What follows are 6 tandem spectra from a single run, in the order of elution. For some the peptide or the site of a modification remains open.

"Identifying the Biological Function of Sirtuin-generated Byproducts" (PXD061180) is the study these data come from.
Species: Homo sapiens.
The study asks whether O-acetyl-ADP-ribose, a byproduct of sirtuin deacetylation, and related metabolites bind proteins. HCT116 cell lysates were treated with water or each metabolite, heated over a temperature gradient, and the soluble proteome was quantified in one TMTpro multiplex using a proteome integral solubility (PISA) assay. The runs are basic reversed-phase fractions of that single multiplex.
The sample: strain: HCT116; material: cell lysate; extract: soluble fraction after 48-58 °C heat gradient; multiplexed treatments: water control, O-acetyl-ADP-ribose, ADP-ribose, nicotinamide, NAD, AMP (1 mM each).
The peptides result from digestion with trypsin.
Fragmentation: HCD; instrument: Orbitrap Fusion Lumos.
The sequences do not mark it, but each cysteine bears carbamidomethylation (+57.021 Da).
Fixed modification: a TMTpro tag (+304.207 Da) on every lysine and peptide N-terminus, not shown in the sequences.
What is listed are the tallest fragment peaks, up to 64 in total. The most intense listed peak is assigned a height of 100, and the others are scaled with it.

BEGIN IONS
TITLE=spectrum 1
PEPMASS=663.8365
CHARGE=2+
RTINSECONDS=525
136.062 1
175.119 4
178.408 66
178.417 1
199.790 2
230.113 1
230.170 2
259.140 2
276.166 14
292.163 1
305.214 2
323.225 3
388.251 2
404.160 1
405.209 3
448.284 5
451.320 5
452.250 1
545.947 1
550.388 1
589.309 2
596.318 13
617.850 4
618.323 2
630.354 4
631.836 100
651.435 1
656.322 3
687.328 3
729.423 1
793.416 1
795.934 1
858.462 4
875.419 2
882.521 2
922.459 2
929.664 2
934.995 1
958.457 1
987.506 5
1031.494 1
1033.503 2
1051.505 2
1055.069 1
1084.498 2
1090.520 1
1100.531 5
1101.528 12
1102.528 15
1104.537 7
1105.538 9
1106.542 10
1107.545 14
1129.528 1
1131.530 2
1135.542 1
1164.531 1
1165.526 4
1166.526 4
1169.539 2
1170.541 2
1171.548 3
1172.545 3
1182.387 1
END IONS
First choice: M(+15.99)NQVEETR (fair, 75%); else none of these (speculative, 25%)
Labelled peaks: 175.119: y1, 276.166: y2, 405.209: y3, 875.419: y7, 452.250: b1, 793.416: b4, 922.459: b5, 1051.505: b6, 259.140: y2-NH3, 630.354: b3-CH4SO, 729.423: b4-CH4SO, 858.462: b5-CH4SO, 987.506: b6-CH4SO, 1033.503: b6-H2O, 631.836: precursor-CH4SO++, 305.214: intact tag

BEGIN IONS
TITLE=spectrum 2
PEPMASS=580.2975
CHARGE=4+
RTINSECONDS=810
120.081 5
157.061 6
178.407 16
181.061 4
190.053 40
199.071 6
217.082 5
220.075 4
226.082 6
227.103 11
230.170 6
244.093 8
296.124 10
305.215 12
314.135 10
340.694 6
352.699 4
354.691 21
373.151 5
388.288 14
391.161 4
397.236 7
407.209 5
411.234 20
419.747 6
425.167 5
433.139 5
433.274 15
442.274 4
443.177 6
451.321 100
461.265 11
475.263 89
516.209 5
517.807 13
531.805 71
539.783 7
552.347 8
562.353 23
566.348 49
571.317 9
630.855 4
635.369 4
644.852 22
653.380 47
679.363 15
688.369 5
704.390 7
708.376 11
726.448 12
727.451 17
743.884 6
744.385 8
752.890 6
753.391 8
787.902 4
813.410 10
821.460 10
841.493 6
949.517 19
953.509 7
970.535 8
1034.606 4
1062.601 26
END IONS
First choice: HEHLQLPESECSDK selected as M+1 (firm, 99%)
Labelled peaks: 451.321: y1, 566.348: y2, 653.380: y3, 813.410: y4, 407.209: y4++, 442.274: b1, 571.317: b2, 708.376: b3, 354.691: b3++, 821.460: b4, 411.234: b4++, 949.517: b5, 475.263: b5++, 1062.601: b6, 531.805: b6++, 644.852: b8++, 688.369: b9++, 752.890: b10++, 635.369: y3-H2O, 679.363: b9-H2O++, 743.884: b10-H2O++, 1034.606: a6, 199.071: int ES-H2O, 217.082: int ES, 227.103: int PE, 296.124: int PES-H2O, 314.135: int PES, 443.177: int PESE, 305.215: intact tag, 744.385: b10-H2O++ iso1, 753.391: b10++ iso1

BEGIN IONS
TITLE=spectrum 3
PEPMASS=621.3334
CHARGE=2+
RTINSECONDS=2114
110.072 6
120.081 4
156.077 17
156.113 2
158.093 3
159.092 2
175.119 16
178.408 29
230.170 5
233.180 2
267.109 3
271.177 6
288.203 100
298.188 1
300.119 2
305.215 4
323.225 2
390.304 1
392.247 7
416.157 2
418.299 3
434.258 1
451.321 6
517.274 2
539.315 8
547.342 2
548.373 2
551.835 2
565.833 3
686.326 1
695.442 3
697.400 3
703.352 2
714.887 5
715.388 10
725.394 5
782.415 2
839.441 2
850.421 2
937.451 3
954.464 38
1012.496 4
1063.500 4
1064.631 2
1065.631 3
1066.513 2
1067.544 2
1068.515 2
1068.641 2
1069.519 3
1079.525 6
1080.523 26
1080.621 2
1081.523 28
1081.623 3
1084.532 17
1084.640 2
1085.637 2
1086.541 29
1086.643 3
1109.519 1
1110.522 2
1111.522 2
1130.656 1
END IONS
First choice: SFWGGDLR (firm, 99%)
Labelled peaks: 175.119: y1, 288.203: y2, 517.274: y5, 703.352: y6, 850.421: y7, 392.247: b1, 539.315: b2, 725.394: b3, 782.415: b4, 839.441: b5, 954.464: b6, 1067.544: b7, 158.093: y1-NH3, 271.177: y2-NH3, 686.326: y6-NH3, 697.400: a3, 416.157: int WGGD, 120.081: imm. F, 159.092: imm. W, 305.215: intact tag

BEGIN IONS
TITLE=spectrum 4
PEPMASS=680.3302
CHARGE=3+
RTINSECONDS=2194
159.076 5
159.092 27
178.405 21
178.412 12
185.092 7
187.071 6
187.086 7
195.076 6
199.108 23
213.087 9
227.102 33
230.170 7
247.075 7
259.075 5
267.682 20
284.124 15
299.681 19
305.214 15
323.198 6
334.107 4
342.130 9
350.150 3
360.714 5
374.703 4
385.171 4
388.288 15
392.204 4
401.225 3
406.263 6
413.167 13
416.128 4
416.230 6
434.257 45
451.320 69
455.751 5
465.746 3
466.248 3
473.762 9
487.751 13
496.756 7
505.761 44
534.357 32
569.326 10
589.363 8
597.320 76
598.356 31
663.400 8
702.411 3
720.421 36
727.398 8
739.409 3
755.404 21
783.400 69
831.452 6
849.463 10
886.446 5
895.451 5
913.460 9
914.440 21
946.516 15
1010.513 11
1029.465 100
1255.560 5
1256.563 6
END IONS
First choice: EYWMDPEGEM(+15.99)K (firm, 99%)
Labelled peaks: 451.320: y1, 598.356: y2, 299.681: y2++, 727.398: y3, 913.460: y5, 1010.513: y6, 505.761: y6++, 434.257: b1, 597.320: b2, 783.400: b3, 914.440: b4, 1029.465: b5, 1255.560: b7, 534.357: y2-CH4SO, 267.682: y2-CH4SO++, 663.400: y3-CH4SO, 720.421: y4-CH4SO, 849.463: y5-CH4SO, 895.451: y5-H2O, 946.516: y6-CH4SO, 473.762: y6-CH4SO++, 496.756: y6-H2O++, 406.263: a1, 569.326: a2, 755.404: a3, 886.446: a4, 159.076: int EG-CO, 185.092: int DP-CO, 187.071: int EG, 199.108: int PE-CO, 213.087: int DP, 227.102: int PE, 247.075: int MD, 284.124: int PEG, 334.107: int GEM(+15.99), 342.130: int DPE, 350.150: int YW, 413.167: int PEGE, 159.092: imm. W, 305.214: intact tag, 1256.563: b7 iso1

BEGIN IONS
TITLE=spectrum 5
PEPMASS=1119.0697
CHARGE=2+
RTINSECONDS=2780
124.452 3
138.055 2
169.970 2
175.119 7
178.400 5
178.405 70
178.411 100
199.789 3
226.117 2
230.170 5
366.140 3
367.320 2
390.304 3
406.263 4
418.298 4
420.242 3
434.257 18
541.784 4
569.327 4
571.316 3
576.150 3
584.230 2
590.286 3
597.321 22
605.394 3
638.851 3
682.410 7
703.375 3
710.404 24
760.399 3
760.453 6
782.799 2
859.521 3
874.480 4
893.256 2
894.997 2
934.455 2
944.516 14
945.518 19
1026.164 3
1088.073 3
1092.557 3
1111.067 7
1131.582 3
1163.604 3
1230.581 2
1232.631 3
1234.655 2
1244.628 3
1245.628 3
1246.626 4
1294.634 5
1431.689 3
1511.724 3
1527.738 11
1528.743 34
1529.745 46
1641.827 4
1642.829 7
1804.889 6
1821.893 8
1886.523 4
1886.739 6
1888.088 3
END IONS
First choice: EYLPGENADALGLTGQER (firm, 99%)
Labelled peaks: 175.119: y1, 590.286: y5, 703.375: y6, 760.399: y7, 944.516: y9, 1244.628: y12, 1527.738: y15, 434.257: b1, 597.321: b2, 710.404: b3, 406.263: a1, 569.327: a2, 682.410: a3, 584.230: int PGENAD, 1245.628: y12 iso1, 1246.626: y12 iso2

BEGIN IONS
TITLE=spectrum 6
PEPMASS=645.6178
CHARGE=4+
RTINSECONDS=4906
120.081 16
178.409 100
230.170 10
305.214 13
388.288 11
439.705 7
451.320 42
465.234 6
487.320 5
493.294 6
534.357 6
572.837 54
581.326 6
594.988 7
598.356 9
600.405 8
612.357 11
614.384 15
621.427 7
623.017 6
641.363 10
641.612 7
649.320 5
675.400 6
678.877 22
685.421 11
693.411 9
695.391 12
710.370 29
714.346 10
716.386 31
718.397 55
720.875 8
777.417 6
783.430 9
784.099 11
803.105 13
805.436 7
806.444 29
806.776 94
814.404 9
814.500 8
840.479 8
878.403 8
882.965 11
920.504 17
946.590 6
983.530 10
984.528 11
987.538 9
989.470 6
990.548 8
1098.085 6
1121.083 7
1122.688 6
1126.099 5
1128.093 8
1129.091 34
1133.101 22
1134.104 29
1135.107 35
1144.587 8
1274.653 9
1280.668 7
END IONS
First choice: TSLSFLNRPDLPNLAYK, carrying a sodium ion in place of a proton (+21.982 Da) at an undetermined site (good, 90%)
Labelled peaks: 451.320: y1, 614.384: y2, 685.421: y3, 1122.688: y7, 678.877: y9++, 987.538: y14++, 493.294: b2, 693.411: b4, 840.479: b5, 612.357: b8++, 983.530: b15++, 805.436: y11-NH3++, 675.400: b4-H2O, 720.875: b10-NH3++, 777.417: b11-NH3++, 882.965: b13-NH3++, 641.363: precursor-NH3++++, 120.081: imm. F, 305.214: intact tag, 641.612: precursor-NH3++++ iso1